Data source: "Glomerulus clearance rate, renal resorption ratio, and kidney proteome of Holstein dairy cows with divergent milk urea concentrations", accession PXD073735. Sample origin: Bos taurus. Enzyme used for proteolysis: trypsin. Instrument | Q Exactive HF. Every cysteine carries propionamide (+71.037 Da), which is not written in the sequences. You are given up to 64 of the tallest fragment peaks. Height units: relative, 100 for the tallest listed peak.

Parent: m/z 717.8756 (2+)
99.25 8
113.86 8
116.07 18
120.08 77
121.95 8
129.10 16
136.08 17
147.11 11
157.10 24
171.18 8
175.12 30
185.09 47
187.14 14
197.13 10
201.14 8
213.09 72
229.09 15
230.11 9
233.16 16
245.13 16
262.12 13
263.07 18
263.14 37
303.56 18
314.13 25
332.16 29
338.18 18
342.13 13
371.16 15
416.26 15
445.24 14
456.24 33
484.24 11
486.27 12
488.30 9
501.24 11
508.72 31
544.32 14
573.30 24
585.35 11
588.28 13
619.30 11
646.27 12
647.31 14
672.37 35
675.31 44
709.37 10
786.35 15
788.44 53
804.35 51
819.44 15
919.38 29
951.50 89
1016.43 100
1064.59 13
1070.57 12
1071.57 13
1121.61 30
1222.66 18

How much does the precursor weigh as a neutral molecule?
That works out to 1433.737 Da: (m/z − 1.00728) × 2.

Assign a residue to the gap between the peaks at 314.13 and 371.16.
The spacing of 57.03 matches glycine (G), whose residue mass is 57.02.

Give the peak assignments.
136.08 [imm Y], 175.12 [y(1)], 185.09 [a(2)], 213.09 [b(2)], 314.13 [b(3)], 371.16 [b(4)], 416.26 [y(4)], 456.24 [a(5)], 484.24 [b(5)], 486.27 [MLQL internal], 544.32 [y(5)], 788.44 [y(7)], 951.50 [y(8)], 1064.59 [y(9)], 1121.61 [y(10)], 1222.66 [y(11)]

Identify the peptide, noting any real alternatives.
PDTGLYMLQLAGR, 99%

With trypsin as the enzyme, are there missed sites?
No, none.

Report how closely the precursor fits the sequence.
The calculated m/z comes out at 717.8741, for an error of +2.1 ppm.